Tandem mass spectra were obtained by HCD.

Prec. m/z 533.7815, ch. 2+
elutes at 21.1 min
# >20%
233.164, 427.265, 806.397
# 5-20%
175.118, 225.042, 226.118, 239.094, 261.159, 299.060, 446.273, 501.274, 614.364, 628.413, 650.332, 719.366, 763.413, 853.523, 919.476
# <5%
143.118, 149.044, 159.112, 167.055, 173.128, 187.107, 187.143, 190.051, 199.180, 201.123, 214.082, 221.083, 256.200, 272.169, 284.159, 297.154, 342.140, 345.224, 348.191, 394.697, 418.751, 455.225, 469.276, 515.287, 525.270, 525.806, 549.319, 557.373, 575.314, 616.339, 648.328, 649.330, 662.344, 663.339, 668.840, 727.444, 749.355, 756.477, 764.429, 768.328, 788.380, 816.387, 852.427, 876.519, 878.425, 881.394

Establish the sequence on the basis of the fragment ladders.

The precursor, m/z 533.7815 with charge state 2+, has neutral mass 1065.548 Da.

Start at 19.018 (water plus a proton) and follow the y series from the C-terminus:
y1 175.118: +156.100 = R
y3 345.224: +170.106 = a gap (could be A + V, or G + L/I, in either order)
y4 446.273: +101.049 = T
y5 575.314: +129.041 = E
y6 662.344: +87.030 = S
y7 719.366: +57.022 = G
y8 806.397: +87.031 = S
y9 919.476: +113.079 = L/I
From the last y ion up to MH+: 147.08 = F

b ions: N-terminus first, starting mass one proton (1.007):
b2 261.159: +260.152 = a gap (could be F + L/I, in either order)
b3 348.191: +87.032 = S

These steps get as far as FLSGSET[170.106 Da]R, leaving the gaps open. Mass does not tell L from I, so L stands for either.

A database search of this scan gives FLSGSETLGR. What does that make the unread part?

LG weighs 170.106, for the gap of 170.106.
Whole peptide: calculated 1065.545 Da, measured 1065.548.

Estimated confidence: confident
Identified fragments: 173.128 [internal LS-28], 175.118 [y1], 201.123 [internal LS], 233.164 [a2], 261.159 [b2], 345.224 [y3], 348.191 [b3], 394.697 [y8-18^2+], 446.273 [y4], 525.270 [p-17^2+], 575.314 [y5], 662.344 [y6], 719.366 [y7], 788.380 [y8-18], 806.397 [y8], 919.476 [y9]